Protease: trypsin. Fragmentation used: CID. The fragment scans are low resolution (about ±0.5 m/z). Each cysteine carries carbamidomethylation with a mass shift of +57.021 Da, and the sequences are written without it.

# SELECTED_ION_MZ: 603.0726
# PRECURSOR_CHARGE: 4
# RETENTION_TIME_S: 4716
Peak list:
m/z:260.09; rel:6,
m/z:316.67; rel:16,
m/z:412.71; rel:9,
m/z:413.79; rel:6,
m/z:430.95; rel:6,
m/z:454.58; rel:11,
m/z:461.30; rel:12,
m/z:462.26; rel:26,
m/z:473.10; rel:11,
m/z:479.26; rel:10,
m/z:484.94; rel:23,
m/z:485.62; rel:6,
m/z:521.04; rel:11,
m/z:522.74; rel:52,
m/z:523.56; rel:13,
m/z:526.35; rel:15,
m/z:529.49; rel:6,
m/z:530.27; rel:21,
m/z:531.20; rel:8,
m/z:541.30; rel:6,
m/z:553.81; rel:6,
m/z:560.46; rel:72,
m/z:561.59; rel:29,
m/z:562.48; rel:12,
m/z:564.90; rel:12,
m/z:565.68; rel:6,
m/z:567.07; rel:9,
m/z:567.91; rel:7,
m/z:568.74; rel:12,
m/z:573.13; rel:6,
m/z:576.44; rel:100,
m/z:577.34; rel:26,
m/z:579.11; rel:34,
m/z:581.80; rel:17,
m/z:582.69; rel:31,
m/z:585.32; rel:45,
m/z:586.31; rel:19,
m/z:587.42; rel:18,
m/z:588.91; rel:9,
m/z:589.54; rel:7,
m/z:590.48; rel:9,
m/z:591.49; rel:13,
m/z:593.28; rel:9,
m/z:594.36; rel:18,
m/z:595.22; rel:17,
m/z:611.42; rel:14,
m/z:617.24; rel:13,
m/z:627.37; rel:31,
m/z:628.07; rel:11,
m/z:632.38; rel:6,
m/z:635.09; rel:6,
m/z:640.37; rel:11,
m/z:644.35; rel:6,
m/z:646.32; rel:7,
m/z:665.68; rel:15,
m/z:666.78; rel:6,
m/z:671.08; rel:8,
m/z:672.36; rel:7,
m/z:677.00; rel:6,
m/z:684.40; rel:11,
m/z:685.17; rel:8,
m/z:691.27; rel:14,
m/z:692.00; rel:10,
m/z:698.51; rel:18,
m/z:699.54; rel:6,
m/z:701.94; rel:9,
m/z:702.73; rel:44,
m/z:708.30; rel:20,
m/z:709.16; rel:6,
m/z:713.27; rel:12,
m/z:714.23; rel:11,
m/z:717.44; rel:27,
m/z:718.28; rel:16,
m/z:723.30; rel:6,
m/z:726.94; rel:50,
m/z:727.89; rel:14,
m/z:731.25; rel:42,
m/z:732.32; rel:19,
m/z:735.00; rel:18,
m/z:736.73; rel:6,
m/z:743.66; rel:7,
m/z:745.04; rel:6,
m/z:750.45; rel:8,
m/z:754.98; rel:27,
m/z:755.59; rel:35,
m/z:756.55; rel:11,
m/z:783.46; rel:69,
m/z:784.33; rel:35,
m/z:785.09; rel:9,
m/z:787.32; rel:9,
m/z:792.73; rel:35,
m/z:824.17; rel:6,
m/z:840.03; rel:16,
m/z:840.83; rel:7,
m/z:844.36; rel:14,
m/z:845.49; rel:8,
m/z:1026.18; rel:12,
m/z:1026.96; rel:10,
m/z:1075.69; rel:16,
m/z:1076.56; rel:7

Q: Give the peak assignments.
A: 260.09 y2+ +IK, 530.27 y6+, 617.24 y7+ +S, 731.25 y8+ +N, 844.36 y9+ +L, 644.35 y13++, 412.71 b7++, 462.26 b8++ +V, 526.35 b9++ +Q, 611.42 b11++ +AV, 691.27 b12++ +C, 726.94 b13++ +A, 783.46 b14++ +L, 522.74 b14+++, 840.03 b15++ +L, 560.46 b15+++, 627.37 b17+++ +NS, 1026.18 b20++ +GGG, 1075.69 b21++ +V, 531.20 y6+ iso1, 732.32 y8+ iso1, 845.49 y9+ iso1

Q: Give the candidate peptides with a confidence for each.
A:
  RHENSSLVQAVCALLNSGGGVIK [99%]

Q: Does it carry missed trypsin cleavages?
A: 1 missed: after R1.

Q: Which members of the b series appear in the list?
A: b7, b8, b9, b11, b12, b13, b14, b15, b17, b20 and b21.

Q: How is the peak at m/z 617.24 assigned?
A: At m/z 617.24: y7+, corresponding to the last 7 residues (SGGGVIK), charge 1+.